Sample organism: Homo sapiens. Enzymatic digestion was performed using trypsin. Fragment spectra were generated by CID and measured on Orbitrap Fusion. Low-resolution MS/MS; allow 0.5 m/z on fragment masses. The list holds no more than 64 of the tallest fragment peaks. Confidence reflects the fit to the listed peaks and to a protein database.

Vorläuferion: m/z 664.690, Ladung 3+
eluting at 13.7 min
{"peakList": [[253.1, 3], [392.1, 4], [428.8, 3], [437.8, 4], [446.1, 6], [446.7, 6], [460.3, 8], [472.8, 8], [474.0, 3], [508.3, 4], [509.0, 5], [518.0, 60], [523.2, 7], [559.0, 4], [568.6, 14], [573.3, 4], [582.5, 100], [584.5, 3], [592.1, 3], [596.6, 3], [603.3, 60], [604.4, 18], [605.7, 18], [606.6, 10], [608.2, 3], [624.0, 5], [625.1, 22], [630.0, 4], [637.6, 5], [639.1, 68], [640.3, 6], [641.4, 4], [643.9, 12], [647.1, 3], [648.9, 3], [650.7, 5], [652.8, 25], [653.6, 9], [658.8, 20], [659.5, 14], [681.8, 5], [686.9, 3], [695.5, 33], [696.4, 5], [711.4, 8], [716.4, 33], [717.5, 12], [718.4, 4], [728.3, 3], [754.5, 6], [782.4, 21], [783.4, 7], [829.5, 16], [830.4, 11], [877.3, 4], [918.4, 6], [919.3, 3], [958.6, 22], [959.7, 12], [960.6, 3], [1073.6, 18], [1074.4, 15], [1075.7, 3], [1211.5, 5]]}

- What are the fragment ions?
  * 603.3 = y5
* 716.4 = y6 +I
* 829.5 = y7 +I
* 958.6 = y8 +E
* 1073.6 = y9 +D
* 523.2 = b3 +[+229.1629]-VGH
* 711.4 = b5 +ST
* 782.4 = b6 +A
* 460.3 = b7(2+) +H
* 518.0 = b8(2+) +D
* 582.5 = b9(2+) +E
* 639.1 = b10(2+) +I
* 695.5 = b11(2+) +I
* 573.3 = b9-H2O(2+)
* 658.8 = precursor-H2O(3+)
* 604.4 = y5+i
* 717.5 = y6+i
* 783.4 = b6+i
* 830.4 = y7+i
* 959.7 = y8+i
* 1074.4 = y9+i

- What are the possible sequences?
  [+229.1629]-VGHSTAHDEIIPMSIR
Confidence in the match: confident, 99%
Other contenders: nothing close